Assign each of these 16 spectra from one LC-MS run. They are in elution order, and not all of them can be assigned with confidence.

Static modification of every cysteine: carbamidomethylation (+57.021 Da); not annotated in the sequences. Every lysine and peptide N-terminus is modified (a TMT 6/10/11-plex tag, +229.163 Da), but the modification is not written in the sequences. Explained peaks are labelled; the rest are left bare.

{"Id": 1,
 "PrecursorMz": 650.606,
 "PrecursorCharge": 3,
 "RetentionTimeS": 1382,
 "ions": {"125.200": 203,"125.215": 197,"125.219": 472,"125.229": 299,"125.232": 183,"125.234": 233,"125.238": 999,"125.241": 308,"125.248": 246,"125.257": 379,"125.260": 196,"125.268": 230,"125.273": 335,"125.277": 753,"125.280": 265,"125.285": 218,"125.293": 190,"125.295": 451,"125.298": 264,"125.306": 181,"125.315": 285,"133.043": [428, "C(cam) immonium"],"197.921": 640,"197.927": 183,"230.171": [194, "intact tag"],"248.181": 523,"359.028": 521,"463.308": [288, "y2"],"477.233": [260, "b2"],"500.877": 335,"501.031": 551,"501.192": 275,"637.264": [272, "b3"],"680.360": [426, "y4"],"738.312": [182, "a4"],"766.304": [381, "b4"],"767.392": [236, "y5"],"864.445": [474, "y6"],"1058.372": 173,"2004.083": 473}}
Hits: {"SCCECCPSGCSK": "confident, 98%"}
Modified residues: only the fixed ones
Calculated monoisotopic mass: 1948.7975 Da
Cleavages seen: 7 of 11
Residues the ladder does not order: S1-C2, G9-C10, S11-K12

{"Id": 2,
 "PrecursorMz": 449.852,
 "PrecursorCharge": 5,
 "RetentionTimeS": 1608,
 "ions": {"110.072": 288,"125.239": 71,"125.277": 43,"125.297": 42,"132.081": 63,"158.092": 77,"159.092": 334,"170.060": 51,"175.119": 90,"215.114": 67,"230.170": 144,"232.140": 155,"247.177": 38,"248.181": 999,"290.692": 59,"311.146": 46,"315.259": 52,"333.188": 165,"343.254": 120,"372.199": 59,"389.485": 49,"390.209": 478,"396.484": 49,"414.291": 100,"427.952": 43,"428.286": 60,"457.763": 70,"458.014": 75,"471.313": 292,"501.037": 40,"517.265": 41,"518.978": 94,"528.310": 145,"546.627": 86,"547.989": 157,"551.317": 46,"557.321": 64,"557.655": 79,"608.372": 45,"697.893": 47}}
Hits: unassigned

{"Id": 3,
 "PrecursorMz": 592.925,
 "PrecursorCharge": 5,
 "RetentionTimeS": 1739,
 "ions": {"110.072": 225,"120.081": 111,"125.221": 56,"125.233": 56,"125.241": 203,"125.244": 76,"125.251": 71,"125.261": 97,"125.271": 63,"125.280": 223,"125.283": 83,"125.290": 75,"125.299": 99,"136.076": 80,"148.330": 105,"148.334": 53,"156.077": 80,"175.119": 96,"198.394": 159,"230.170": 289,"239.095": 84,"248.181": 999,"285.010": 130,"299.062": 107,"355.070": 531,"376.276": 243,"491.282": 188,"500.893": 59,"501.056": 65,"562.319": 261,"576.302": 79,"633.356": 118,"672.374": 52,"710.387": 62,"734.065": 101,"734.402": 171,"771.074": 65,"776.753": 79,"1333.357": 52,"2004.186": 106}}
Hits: not identified

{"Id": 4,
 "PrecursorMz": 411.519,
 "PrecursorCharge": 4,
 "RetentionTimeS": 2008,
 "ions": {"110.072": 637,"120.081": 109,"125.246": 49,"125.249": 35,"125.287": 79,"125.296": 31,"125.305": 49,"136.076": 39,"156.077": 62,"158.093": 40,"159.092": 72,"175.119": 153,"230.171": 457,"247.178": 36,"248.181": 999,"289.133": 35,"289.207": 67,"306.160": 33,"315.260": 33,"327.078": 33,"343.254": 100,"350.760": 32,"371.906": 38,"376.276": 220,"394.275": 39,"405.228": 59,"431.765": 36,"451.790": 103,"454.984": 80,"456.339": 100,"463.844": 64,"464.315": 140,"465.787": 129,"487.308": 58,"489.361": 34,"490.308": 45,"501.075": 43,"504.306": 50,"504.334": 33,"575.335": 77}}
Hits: unknown

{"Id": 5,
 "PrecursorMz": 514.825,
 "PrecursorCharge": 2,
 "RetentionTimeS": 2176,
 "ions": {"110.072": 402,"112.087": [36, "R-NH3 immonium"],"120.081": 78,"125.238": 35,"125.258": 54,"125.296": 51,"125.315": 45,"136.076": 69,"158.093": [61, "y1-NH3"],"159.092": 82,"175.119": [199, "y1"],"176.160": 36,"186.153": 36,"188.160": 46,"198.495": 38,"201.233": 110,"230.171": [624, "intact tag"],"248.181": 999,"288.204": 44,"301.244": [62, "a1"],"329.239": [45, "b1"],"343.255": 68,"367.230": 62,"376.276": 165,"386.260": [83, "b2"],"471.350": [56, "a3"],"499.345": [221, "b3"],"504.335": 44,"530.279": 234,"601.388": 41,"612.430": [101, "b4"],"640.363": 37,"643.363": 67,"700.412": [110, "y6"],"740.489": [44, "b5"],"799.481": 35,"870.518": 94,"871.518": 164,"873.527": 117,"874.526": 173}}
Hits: {"VGLIQNR": "probable, 85%", "another sequence or form": "unlikely, 15%"}
Modified residues: only the fixed ones
Calculated monoisotopic mass: 1027.6341 Da
Cleavages seen: 6 of 6
Species: Gadus morhua
Residues the ladder does not order: none

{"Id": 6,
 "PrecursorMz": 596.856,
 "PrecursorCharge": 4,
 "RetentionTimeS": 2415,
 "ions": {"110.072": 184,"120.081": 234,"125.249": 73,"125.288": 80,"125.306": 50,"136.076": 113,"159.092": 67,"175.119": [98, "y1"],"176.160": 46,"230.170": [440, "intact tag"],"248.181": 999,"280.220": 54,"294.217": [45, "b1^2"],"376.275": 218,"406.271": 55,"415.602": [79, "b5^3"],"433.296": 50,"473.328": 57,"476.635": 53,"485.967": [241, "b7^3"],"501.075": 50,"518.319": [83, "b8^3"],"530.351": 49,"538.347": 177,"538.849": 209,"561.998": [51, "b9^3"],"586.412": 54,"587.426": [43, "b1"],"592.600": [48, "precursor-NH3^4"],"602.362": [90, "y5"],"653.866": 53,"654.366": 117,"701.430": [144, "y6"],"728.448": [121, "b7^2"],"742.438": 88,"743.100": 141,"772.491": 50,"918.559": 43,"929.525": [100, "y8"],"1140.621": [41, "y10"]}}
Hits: {"KGNKEPNPMVQLSVR": "probable, 85%", "another sequence or form": "unlikely, 15%"}
Modified residues: only the fixed ones
Calculated monoisotopic mass: 2383.3978 Da
Cleavages seen: 7 of 14
Residues the ladder does not order: G2-E5, P6-N7, Q11-V14

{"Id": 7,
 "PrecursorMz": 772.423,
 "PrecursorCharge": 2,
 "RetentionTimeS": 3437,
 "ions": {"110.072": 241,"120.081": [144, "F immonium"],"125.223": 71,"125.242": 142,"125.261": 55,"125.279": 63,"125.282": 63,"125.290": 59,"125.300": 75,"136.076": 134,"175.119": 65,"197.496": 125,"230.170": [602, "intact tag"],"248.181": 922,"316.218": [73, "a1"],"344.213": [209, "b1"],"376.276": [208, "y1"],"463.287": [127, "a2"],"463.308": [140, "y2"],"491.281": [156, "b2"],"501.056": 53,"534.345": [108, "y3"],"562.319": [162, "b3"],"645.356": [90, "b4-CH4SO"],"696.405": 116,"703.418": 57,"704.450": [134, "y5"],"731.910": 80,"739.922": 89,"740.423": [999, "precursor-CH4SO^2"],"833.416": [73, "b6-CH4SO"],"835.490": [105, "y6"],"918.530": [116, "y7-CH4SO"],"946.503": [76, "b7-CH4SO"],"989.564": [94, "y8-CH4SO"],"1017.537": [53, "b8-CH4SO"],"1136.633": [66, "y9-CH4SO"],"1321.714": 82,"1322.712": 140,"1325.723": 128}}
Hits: {"NFAM(ox)MGLASK": "probable, 95%"}
Modified residues: oxidation on M4
Calculated monoisotopic mass: 1542.8304 Da
Cleavages seen: 8 of 9
Species: Gadus morhua
Residues the ladder does not order: G6-L7

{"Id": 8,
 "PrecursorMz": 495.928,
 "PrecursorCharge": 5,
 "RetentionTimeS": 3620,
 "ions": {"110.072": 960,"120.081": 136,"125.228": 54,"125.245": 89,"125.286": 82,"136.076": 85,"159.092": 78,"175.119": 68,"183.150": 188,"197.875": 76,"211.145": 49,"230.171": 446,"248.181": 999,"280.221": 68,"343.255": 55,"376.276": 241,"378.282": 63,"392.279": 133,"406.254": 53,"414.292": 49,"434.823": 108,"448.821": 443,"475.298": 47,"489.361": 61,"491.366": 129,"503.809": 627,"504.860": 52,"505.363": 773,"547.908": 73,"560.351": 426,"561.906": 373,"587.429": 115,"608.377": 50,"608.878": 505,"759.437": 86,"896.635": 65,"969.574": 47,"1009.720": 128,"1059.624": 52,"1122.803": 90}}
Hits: no peptide assigned

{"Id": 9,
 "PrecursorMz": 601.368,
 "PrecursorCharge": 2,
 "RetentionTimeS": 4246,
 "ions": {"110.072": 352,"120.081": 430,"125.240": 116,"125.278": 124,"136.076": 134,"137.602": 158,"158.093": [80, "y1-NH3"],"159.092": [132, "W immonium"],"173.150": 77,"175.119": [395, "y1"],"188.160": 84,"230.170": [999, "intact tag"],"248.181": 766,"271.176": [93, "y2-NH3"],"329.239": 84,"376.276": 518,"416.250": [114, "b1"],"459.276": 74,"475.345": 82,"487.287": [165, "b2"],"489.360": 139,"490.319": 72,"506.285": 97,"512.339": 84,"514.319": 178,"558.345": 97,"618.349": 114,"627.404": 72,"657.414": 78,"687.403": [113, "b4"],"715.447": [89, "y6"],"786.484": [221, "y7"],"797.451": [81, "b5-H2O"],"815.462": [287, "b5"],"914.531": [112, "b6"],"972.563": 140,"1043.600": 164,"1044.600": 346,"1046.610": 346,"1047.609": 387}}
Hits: {"WALSQVLR": "probable, 95%"}
Modified residues: only the fixed ones
Calculated monoisotopic mass: 1200.7182 Da
Cleavages seen: 6 of 7
Species: Gadus morhua
Residues the ladder does not order: L3-S4

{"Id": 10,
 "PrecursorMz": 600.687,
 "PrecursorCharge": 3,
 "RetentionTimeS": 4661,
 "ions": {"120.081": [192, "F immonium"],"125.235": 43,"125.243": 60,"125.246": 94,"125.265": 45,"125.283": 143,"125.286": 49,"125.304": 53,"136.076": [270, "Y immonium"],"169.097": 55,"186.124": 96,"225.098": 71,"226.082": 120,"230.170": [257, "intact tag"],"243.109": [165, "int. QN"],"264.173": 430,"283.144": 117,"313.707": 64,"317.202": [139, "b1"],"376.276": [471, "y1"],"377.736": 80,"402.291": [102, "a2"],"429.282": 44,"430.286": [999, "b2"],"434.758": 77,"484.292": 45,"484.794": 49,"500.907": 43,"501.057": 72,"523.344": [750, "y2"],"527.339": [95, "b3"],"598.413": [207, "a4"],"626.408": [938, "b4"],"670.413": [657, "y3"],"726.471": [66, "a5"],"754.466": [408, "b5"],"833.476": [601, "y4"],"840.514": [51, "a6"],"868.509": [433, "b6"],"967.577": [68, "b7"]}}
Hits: {"SLPVQNVYFFK": "confident, 99%"}
Modified residues: only the fixed ones
Calculated monoisotopic mass: 1799.0387 Da
Cleavages seen: 10 of 10
Species: Gadus morhua
Residues the ladder does not order: none

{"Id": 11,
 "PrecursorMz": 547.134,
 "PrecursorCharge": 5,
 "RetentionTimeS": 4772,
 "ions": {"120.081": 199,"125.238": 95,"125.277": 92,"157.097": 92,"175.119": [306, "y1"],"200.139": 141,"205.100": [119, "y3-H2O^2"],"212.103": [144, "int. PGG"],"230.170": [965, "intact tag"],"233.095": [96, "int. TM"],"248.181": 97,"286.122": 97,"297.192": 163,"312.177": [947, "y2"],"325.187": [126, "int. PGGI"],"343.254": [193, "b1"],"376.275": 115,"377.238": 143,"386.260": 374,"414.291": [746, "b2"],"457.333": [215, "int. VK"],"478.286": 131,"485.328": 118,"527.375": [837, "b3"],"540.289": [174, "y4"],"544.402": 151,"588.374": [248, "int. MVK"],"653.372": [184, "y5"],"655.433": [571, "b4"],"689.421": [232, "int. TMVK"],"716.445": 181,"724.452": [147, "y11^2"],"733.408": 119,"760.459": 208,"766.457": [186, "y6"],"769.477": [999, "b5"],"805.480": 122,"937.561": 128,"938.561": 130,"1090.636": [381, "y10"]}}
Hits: {"LALQNIATMVKPGGILIIDHR": "confident, 99%"}
Modified residues: only the fixed ones
Calculated monoisotopic mass: 2730.6348 Da
Cleavages seen: 12 of 20
Species: Gadus morhua
Residues the ladder does not order: I6-V10, P12-I15, I18-D19

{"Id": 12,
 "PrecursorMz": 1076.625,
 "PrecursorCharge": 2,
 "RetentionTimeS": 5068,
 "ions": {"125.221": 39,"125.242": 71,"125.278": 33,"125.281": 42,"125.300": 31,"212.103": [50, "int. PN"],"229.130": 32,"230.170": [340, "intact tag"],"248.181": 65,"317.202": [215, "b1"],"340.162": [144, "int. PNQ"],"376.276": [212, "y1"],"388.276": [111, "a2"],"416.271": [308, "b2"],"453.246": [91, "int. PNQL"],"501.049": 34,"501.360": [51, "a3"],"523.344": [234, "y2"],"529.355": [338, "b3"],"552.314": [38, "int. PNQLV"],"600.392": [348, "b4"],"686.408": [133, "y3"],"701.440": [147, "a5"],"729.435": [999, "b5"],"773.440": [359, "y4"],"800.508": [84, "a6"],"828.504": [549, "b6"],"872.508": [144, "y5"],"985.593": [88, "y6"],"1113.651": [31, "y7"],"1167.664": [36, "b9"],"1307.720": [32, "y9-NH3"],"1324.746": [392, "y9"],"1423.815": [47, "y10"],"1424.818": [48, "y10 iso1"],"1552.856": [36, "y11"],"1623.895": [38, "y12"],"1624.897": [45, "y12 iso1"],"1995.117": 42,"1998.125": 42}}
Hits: {"SVLAEVPNQLVSYFK": "confident, 99%"}
Modified residues: only the fixed ones
Calculated monoisotopic mass: 2151.2345 Da
Cleavages seen: 13 of 14
Species: Gadus morhua
Residues the ladder does not order: P7-N8

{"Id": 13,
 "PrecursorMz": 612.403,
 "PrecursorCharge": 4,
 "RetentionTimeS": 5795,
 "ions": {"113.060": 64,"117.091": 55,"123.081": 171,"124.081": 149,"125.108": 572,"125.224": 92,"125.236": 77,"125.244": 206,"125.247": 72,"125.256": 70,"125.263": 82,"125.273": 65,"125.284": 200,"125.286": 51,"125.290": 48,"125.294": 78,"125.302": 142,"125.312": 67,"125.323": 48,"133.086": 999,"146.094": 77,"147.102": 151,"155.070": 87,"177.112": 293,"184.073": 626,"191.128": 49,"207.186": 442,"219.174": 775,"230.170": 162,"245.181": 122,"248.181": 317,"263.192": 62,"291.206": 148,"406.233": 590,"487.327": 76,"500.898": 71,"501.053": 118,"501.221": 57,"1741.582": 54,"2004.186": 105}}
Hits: unidentified

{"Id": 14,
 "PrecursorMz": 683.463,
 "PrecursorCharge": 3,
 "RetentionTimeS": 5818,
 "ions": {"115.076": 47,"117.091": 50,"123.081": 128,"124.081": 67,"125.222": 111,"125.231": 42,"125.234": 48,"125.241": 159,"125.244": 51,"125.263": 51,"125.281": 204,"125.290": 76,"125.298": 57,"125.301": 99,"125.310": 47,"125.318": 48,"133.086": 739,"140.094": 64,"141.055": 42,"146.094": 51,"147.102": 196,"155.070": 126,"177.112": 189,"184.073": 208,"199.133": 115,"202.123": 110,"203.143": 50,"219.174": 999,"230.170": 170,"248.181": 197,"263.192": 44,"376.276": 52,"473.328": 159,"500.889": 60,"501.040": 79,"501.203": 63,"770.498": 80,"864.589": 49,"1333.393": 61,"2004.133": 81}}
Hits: none found

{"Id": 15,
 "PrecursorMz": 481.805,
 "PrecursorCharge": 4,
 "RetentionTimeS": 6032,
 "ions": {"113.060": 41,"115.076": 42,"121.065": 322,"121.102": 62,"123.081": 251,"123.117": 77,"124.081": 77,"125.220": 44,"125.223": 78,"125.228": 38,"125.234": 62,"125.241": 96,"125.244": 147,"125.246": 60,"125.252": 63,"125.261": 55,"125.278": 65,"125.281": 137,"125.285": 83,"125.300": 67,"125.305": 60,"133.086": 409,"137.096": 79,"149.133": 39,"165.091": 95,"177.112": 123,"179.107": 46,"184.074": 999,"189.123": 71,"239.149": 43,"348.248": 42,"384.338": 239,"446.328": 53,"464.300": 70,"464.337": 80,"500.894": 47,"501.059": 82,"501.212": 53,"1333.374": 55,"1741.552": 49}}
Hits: unidentified

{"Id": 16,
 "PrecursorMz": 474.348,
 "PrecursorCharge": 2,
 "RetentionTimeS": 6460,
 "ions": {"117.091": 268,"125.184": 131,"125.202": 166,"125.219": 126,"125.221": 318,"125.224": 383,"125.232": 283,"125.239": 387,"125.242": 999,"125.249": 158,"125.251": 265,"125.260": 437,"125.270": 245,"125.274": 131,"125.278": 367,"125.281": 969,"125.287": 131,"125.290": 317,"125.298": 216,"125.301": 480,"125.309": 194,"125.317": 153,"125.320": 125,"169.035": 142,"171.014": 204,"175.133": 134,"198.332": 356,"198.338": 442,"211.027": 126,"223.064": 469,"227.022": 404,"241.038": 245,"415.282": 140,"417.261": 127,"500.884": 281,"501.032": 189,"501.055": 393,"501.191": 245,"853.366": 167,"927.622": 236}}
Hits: no confident match

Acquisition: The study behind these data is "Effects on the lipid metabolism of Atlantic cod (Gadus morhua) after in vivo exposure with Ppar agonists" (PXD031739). In terms of species, the sample is from Gadus morhua. Juvenile male Atlantic cod were injected with the Ppar agonists WY-14,643 or GW501516 at low and high dose, or with solvent control. Liver proteomics with TMT 10-plex labelling was used to study effects on lipid metabolism. Conditions of this sample: material: liver. Digest: trypsin. Note that the data were acquired on Q Exactive with HCD fragmentation.